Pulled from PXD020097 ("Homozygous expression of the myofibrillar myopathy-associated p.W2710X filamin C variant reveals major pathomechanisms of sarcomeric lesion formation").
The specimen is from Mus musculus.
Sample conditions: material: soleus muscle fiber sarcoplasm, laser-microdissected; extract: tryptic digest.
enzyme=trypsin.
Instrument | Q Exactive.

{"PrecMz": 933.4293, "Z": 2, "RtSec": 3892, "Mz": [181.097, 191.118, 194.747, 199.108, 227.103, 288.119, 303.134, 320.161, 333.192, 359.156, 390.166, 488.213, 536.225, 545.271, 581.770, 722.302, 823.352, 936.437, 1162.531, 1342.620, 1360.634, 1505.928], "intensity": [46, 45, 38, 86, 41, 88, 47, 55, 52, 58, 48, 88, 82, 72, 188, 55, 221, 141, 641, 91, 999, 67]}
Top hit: AFTGEPTPEITWSC[+57.0215]GGR
Conf.: probable, 90%
Molecular formula: C81H120N22O27S
Backbone bonds with an ion: 7 of 16
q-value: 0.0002
From protein: Titin (Ttn, A2ASS6)
Location: 35140-35156
Organism: Mus musculus
Precursor neutral mass: 1864.844 Da
Peak identities: 181.097 is int PT-H2O | 191.118 is a2 | 199.108 is int PT | 227.103 is int EP | 288.119 is int TGE | 320.161 is b3 | 488.213 is b5-H2O | 536.225 is y5 | 581.770 is y10++ | 722.302 is y6 | 823.352 is y7 | 936.437 is y8 | 1162.531 is y10 | 1342.620 is y12-H2O | 1360.634 is y12